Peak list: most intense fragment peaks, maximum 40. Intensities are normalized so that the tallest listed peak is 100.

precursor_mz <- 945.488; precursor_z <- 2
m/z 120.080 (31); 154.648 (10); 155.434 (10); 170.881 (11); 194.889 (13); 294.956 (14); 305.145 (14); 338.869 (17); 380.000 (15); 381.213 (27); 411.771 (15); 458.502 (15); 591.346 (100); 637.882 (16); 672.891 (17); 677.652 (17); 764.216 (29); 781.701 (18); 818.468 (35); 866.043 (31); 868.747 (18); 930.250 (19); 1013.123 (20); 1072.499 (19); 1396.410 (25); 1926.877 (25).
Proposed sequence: FAFDDYSLLNLPISFK
Confidence: low
Lower-ranked matches: none
Neutral mass: 1888.961 Da
Identified fragments:
120.080 immonium F
381.213 y3
591.346 y5
818.468 y7
1072.499 b9

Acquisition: Organism of origin: Arabidopsis thaliana. Co-immunoprecipitation with anti-YFP beads coupled to shotgun proteomics was used to identify proteins bound to the plastid protein MKIP1 in Arabidopsis lines expressing MKIP1-YFP, with untransformed wild-type (Col-0) plants as controls. Three independent experiments with multiple replicate plants were analysed separately. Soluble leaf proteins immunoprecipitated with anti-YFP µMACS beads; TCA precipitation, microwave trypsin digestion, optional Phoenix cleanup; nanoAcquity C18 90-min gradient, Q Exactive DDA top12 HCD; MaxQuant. The sample was digested using trypsin. MS instrument: Q Exactive. The software merged each recognised isotope cluster into one peak at charge 1.